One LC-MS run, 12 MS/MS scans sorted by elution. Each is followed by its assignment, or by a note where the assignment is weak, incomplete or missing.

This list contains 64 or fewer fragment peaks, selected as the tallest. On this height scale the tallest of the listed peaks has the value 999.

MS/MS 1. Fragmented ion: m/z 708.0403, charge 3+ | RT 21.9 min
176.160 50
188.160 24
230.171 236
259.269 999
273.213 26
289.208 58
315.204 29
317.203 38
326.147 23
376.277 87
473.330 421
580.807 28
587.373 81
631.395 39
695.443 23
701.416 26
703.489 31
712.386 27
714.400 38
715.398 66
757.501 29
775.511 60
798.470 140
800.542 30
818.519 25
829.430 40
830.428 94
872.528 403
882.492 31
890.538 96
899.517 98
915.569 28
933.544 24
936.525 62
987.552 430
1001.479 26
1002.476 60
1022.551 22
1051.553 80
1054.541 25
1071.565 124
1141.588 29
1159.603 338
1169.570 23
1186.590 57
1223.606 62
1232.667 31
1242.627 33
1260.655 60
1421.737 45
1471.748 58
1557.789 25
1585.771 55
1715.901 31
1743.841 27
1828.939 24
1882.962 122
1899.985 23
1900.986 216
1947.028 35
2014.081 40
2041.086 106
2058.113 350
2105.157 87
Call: (tmt)-SM(ox)K(tmt)N(deam)N(deam)GDTPNNPK(tmt) [high]
Calculated monoisotopic mass: 2121.0981 Da | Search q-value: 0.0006 | Protein: Alkaline phosphatase 4 (phoA, P19406) | Location: 70-82
Fragment ions: 230.17 -> tag ion; 289.21 -> a1; 317.20 -> b1; 326.15 -> int. PNN; 376.28 -> y1; 473.33 -> y2; 587.37 -> y3; 701.42 -> y4; 757.50 -> b3-64; 798.47 -> y5; 872.53 -> b4-64; 882.49 -> y6-17; 899.52 -> y6; 936.53 -> b4; 987.55 -> b5-64; 1051.55 -> b5; 1054.54 -> y8-17; 1071.57 -> y8; 1159.60 -> b7-64; 1169.57 -> y9-17; 1186.59 -> y9; 1223.61 -> b7; 1260.66 -> b8-64; 1471.75 -> b10-64

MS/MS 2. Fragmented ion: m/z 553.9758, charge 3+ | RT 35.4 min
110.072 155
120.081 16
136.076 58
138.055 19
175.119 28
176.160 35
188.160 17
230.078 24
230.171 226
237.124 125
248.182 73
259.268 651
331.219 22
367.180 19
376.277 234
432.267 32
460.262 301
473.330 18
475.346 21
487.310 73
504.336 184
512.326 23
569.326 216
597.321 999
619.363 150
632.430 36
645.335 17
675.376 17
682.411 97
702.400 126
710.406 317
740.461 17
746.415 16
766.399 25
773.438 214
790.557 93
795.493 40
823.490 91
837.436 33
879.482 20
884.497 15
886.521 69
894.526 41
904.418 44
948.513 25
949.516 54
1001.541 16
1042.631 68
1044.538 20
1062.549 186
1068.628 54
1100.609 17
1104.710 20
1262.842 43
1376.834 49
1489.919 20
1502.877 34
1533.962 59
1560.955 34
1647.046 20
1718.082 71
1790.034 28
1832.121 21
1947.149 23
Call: (tmt)-TEHLLAM(ox)N(deam)QK(tmt) [high]
Calculated monoisotopic mass: 1658.9067 Da | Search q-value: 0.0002 | Protein: PhoH-like protein (phoH, P46343) | Location: 2-11
Fragment ions: 110.07 -> imm. H; 230.17 -> tag ion; 331.22 -> b1; 376.28 -> y1; 432.27 -> a2; 460.26 -> b2; 487.31 -> y2-17; 504.34 -> y2; 569.33 -> a3; 597.32 -> b3; 619.36 -> y3; 682.41 -> a4; 702.40 -> y4-64; 710.41 -> b4; 766.40 -> y4; 773.44 -> y5-64; 795.49 -> a5; 823.49 -> b5; 837.44 -> y5; 886.52 -> y6-64; 894.53 -> b6

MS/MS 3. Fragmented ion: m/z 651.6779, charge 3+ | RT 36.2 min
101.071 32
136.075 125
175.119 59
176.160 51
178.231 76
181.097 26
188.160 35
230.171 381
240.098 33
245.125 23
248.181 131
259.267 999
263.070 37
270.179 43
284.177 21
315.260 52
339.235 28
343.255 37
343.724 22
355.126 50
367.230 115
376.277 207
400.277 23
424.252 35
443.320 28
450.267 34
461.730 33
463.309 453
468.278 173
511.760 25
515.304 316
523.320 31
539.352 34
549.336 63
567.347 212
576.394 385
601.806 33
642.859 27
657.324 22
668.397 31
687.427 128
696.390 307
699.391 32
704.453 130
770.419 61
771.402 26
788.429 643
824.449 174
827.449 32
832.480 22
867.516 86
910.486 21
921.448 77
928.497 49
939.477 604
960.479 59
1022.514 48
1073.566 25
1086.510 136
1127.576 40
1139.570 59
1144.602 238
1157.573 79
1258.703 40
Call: (tmt)-HTVEQN(deam)M(ox)YQLSK(tmt) [high]
Calculated monoisotopic mass: 1952.0079 Da | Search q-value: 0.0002 | Protein: ATP-dependent 6-phosphofructokinase (pfkA, O34529) | Location: 304-315
Fragment ions: 101.07 -> imm. Q; 136.08 -> imm. Y; 230.17 -> tag ion; 263.07 -> int. N(deam)M(ox); 284.18 -> b3^2+; 339.24 -> a1; 343.72 -> y4-18^2+; 367.23 -> b1; 376.28 -> y1; 450.27 -> b2-18; 461.73 -> b6-17^2+; 463.31 -> y2; 468.28 -> b2; 539.35 -> a3; 549.34 -> b3-18; 567.35 -> b3; 576.39 -> y3; 668.40 -> a4; 687.43 -> y4-17; 696.39 -> b4; 704.45 -> y4; 824.45 -> b5; 867.52 -> y5; 939.48 -> b6; 1022.51 -> b7-64; 1086.51 -> b7

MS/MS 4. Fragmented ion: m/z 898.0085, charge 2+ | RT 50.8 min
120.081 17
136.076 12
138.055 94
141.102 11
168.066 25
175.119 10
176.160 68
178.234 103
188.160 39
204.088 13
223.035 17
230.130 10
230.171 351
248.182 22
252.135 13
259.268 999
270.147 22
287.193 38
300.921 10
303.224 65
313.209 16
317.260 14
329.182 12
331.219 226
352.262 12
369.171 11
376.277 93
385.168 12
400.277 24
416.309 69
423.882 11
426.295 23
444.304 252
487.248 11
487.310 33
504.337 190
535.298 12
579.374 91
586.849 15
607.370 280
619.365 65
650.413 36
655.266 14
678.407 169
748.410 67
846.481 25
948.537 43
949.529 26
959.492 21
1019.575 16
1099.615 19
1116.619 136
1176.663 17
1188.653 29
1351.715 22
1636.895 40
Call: (tmt)-TIYAPATVEDQK(tmt) isolated at M+1 [high]
Calculated monoisotopic mass: 1792.9977 Da | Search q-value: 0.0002 | Protein: Cyclic-di-AMP phosphodiesterase PgpH (pgpH, P46344) | Location: 60-71
Fragment ions: 136.08 -> imm. Y; 230.17 -> tag ion; 252.14 -> int. PAT-18; 270.15 -> int. PAT; 303.22 -> a1; 331.22 -> b1; 376.28 -> y1; 416.31 -> a2; 426.30 -> b2-18; 444.30 -> b2; 487.31 -> y2-17; 504.34 -> y2; 579.37 -> a3; 607.37 -> b3; 619.37 -> y3; 650.41 -> a4; 678.41 -> b4; 748.41 -> y4; 1019.58 -> y7; 1116.62 -> y8

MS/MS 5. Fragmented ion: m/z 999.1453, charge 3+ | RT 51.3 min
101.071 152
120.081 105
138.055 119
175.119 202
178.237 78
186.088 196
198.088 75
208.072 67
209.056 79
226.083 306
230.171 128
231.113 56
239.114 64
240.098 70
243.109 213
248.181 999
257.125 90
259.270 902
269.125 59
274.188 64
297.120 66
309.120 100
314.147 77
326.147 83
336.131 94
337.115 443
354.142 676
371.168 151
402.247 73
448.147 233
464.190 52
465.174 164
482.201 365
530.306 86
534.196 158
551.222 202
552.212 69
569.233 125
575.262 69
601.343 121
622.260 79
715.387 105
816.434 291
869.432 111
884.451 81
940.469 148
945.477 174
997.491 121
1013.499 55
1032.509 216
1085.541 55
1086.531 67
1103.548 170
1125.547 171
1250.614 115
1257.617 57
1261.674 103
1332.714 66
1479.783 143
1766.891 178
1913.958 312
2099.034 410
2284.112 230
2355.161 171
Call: (tmt)-QN(-nh3)QQSAAGQGQFGTEFASETDAQQVR [very low] or (tmt)-Q(-nh3)NQQSAAGQGQFGTEFASETDAQQVR [very low] or (tmt)-QNQQ(-nh3)SAAGQGQFGTEFASETDAQQVR [very low] or (tmt)-QNQ(-nh3)QSAAGQGQFGTEFASETDAQQVR [very low]
Fragment ions (best match): 101.07 -> imm. Q; 120.08 -> imm. F; 175.12 -> y1; 230.17 -> tag ion; 274.19 -> y2; 402.25 -> y3; 530.31 -> y4; 601.34 -> y5; 869.43 -> b6; 940.47 -> b7; 997.49 -> b8; 1125.55 -> b9

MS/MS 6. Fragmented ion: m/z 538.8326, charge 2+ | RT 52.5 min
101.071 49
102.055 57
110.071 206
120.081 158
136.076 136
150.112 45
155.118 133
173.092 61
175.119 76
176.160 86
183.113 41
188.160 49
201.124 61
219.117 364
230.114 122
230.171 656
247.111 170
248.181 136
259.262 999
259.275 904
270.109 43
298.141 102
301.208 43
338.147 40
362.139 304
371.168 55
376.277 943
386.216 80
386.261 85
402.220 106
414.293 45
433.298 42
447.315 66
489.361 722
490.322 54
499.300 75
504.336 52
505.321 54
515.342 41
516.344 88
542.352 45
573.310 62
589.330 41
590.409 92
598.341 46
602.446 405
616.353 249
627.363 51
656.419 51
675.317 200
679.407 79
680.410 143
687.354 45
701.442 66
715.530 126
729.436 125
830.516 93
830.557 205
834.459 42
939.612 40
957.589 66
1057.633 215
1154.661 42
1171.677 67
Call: M(ox)VDIIIK(tmt) [high]
Calculated monoisotopic mass: 1075.6514 Da | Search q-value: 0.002 | Protein: Pyrimidine-nucleoside phosphorylase (pdp, P39142) | Location: 3-9
Fragment ions: 183.11 -> b2-64; 219.12 -> a2; 230.17 -> tag ion; 247.11 -> b2; 298.14 -> b3-64; 362.14 -> b3; 376.28 -> y1; 489.36 -> y2; 602.45 -> y3; 715.53 -> y4; 830.56 -> y5

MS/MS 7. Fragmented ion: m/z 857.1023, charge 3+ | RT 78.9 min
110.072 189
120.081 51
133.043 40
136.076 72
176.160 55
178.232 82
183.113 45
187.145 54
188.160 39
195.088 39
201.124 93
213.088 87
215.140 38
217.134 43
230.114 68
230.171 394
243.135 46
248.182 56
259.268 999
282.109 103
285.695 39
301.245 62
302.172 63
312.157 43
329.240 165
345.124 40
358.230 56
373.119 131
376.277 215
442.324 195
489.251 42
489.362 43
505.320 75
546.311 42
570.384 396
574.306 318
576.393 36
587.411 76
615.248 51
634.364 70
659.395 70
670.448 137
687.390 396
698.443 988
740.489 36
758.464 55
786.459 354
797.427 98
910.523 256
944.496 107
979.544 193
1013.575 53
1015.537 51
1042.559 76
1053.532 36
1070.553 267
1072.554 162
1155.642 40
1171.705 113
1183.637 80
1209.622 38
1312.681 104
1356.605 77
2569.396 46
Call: (tmt)-QSELVPFAN(deam)SGHGAFYEEK(tmt) [medium] or (tmt)-QSELVPFANSGHGAFYEEK(tmt) isolated at M+1 [very low]
Protein: AB hydrolase superfamily protein YisY (yisY, O06734) | Location: 237-255
Fragment ions (best match): 110.07 -> imm. H; 120.08 -> imm. F; 136.08 -> imm. Y; 230.17 -> tag ion; 358.23 -> b1; 376.28 -> y1; 505.32 -> y2; 546.31 -> a3; 574.31 -> b3; 634.36 -> y3; 659.40 -> a4; 687.39 -> b4; 758.46 -> a5; 786.46 -> b5; 797.43 -> y4; 944.50 -> y5; 1015.54 -> y6; 1072.55 -> y7; 1209.62 -> y8

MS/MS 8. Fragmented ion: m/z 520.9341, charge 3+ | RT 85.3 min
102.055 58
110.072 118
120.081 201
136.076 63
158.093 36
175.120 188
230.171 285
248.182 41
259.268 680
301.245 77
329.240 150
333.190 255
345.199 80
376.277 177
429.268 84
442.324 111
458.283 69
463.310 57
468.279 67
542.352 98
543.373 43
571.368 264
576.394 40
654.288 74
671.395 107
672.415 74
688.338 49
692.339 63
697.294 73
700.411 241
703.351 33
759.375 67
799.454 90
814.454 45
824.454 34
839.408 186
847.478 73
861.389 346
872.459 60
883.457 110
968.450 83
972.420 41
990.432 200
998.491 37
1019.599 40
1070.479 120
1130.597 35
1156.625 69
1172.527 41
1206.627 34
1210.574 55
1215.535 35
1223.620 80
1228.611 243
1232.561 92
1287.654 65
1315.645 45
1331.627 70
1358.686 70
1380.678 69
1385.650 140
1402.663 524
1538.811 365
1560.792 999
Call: (tmt)-VIEEFPFDSAR + a sodium ion in place of a proton (+21.982 Da) (site open) [fairly high]
Protein: Calcium-transporting ATPase (yloB, O34431) | Location: 429-439
Fragment ions: 102.06 -> imm. E; 120.08 -> imm. F; 158.09 -> y1-17; 175.12 -> y1; 230.17 -> tag ion; 301.25 -> a1; 329.24 -> b1; 333.19 -> y3; 442.32 -> b2; 543.37 -> a3; 571.37 -> b3; 672.42 -> a4; 697.29 -> y6-17; 700.41 -> b4; 847.48 -> b5; 861.39 -> y7; 972.42 -> y8-18; 990.43 -> y8; 1215.54 -> y10-17; 1228.61 -> b8; 1232.56 -> y10; 1287.65 -> a9; 1315.65 -> b9; 1560.79 -> parent

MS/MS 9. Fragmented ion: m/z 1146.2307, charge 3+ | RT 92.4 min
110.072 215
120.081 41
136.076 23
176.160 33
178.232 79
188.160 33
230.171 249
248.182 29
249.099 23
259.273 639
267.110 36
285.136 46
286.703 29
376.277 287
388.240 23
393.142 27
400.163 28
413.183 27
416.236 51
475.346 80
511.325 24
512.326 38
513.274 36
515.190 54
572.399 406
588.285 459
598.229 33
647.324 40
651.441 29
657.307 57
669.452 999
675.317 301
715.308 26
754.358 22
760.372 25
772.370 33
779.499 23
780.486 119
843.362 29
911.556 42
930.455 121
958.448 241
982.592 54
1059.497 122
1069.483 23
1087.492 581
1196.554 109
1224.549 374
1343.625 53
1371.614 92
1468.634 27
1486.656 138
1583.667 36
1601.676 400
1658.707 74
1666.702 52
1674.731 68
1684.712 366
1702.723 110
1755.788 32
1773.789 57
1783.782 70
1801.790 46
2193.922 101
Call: (tmt)-GEGDSPWEHFDDTVYGGDFLANQPPVK(tmt) isolated at M+1 [high]
Calculated monoisotopic mass: 3434.6461 Da | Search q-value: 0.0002 | Protein: Succinate dehydrogenase flavoprotein subunit (sdhA, P08065) | Location: 57-83
Fragment ions: 110.07 -> imm. H; 120.08 -> imm. F; 136.08 -> imm. Y; 230.17 -> tag ion; 249.10 -> int. EH-18; 267.11 -> int. EH; 285.14 -> int. HF; 286.70 -> y3^2+; 376.28 -> y1; 388.24 -> a2; 393.14 -> int. YGGD; 400.16 -> int. HFD; 413.18 -> int. PWE; 416.24 -> b2; 475.35 -> y2; 515.19 -> int. HFDD; 572.40 -> y3; 588.29 -> b4; 647.32 -> a5; 651.44 -> y4-18; 657.31 -> b5-18; 669.45 -> y4; 675.32 -> b5; 754.36 -> b6-18; 772.37 -> b6; 780.49 -> y5-17; 911.56 -> y6; 930.46 -> a7; 958.45 -> b7; 982.59 -> y7; 1059.50 -> a8; 1069.48 -> b8-18; 1087.49 -> b8; 1196.55 -> a9; 1224.55 -> b9; 1343.63 -> a10; 1371.61 -> b10; 1468.63 -> b11-18; 1486.66 -> b11; 1583.67 -> b12-18; 1601.68 -> b12; 1674.73 -> a13; 1684.71 -> b13-18; 1702.72 -> b13; 1773.79 -> a14; 1783.78 -> b14-18; 1801.79 -> b14; 2193.92 -> b18

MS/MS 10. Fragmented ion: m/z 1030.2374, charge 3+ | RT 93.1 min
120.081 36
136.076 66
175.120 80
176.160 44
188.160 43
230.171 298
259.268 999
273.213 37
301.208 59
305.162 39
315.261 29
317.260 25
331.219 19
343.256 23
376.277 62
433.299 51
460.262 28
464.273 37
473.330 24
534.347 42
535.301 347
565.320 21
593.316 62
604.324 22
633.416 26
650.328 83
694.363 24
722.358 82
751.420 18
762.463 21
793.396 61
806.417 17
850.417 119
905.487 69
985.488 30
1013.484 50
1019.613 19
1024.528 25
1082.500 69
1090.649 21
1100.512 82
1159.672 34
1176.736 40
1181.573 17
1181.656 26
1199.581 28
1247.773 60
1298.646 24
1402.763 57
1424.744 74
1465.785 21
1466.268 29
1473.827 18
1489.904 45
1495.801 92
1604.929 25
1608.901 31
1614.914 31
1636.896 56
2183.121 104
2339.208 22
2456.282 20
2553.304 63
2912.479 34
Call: (tmt)-AYEEAGYSVVAIDLEAGK(tmt)EVTGK(tmt) isolated at M+2 [high]
Calculated monoisotopic mass: 3085.6792 Da | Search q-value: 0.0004 | Protein: Putative cysteine protease YraA (yraA, O06006) | Location: 24-46
Fragment ions: 136.08 -> imm. Y; 230.17 -> tag ion; 273.21 -> a1; 301.21 -> b1; 376.28 -> y1; 433.30 -> y2; 464.27 -> b2; 534.35 -> y3; 565.32 -> a3; 593.32 -> b3; 633.42 -> y4; 694.36 -> a4; 722.36 -> b4; 762.46 -> y5; 793.40 -> b5; 850.42 -> b6; 985.49 -> a7; 1013.48 -> b7; 1082.50 -> b8-18; 1100.51 -> b8; 1176.74 -> y7; 1181.57 -> b9-18; 1199.58 -> b9; 1247.77 -> y8; 1298.65 -> b10; 1489.90 -> y10; 1604.93 -> y11

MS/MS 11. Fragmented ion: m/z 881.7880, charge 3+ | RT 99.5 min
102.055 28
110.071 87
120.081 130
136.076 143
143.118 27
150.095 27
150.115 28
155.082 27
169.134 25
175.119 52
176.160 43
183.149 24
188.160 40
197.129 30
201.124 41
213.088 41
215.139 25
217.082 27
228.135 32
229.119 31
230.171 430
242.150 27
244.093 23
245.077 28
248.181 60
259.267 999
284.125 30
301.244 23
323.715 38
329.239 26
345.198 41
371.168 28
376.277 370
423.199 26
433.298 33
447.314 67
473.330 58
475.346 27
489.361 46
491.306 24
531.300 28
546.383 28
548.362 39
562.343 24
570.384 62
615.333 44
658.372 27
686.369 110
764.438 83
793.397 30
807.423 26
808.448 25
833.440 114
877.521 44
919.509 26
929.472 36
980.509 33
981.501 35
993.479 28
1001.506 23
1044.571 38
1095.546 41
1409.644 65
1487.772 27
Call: unknown

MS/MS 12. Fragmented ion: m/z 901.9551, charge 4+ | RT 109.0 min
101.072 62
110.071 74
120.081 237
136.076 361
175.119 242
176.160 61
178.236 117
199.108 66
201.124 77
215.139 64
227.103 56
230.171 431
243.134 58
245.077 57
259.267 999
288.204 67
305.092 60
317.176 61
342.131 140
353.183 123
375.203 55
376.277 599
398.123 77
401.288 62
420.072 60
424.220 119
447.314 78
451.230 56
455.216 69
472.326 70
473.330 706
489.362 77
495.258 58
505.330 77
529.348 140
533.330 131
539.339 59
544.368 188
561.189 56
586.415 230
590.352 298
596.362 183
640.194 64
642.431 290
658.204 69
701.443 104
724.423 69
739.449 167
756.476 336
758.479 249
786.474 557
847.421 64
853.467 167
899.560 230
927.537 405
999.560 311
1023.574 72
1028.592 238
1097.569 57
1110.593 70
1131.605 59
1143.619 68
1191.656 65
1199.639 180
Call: (tmt)-FGVGPVIEN(deam)GFYYDVEMDEAITPEDLPK(tmt) isolated at M+1 [fairly high]
Calculated monoisotopic mass: 3602.7784 Da | Protein: Threonine--tRNA ligase 1 (thrS, P18255) | Location: 95-122
Fragment ions: 120.08 -> imm. F; 136.08 -> imm. Y; 230.17 -> tag ion; 342.13 -> int. PED; 376.28 -> y1; 455.22 -> int. PEDL; 473.33 -> y2; 505.33 -> a3; 533.33 -> b3; 586.42 -> y3; 590.35 -> b4; 701.44 -> y4; 758.48 -> a6; 786.47 -> b6; 899.56 -> b7; 927.54 -> y6; 1028.59 -> b8; 1143.62 -> b9

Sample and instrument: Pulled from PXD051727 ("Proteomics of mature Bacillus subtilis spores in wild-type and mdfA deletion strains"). The biological material was derived from Bacillus subtilis PY79. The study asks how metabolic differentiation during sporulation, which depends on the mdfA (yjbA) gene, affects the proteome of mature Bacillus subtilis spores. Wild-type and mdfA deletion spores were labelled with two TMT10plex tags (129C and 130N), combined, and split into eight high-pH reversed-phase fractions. Sample details: strain: PY79; material: mature spores; extract: high pH reversed-phase peptide fraction; fraction: 3. Digestion enzyme: trypsin. The instrument used was Orbitrap Fusion.